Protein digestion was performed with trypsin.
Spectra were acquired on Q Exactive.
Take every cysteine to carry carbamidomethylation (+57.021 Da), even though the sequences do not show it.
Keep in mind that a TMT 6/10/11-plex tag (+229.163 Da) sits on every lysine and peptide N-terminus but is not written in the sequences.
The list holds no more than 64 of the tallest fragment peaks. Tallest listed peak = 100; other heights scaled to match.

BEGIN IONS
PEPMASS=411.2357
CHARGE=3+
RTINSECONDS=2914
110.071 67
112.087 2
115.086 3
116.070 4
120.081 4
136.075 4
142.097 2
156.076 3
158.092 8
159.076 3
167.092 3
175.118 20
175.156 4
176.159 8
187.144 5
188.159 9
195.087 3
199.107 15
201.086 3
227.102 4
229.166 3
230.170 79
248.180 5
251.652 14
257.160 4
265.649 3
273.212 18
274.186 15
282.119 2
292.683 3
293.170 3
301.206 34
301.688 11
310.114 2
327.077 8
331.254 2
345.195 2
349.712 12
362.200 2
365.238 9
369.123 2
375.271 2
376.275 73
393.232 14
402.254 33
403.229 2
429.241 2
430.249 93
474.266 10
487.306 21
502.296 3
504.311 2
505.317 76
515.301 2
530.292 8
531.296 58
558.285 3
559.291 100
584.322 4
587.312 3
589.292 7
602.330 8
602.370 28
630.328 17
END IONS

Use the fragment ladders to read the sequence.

For the precursor at m/z 411.2357 in charge state 3+, the neutral mass is 1230.685 Da.

y series, C-terminal end first, starting from the mass of water plus a proton (19.018):
y1 376.275: +357.257 = K(+229.16)
y2 505.317: +129.042 = E
y3 602.370: +97.053 = P
Delta mass, final y ion to intact peptide (MH+): 629.32 = a gap, not read here

Starting from a proton (1.007), the b series reads from the N-terminus:
b1 301.206: +300.199 = A with the terminal +229.16
b2 430.249: +129.043 = E
b3 559.291: +129.042 = E
b4 630.328: +71.037 = A
How far from the last b ion to MH+ minus water? 583.35 = a gap, not read here

The matching peptide is AEEAPEK; 1230.686 Da is its calculated mass.

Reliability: good, 95%
Assignments: internal-PE-CO (199.107), internal-EA (201.086), internal-PE (227.102), tag ion (230.170), a(1) (273.212), y(3)-H2O++ (292.683), b(1) (301.206), y(3)++ (301.688), y(1) (376.275), a(2) (402.254), b(2) (430.249), y(2)-H2O (487.306), y(2) (505.317), a(3) (531.296), b(3) (559.291), a(4) (602.330), y(3) (602.370), b(4) (630.328)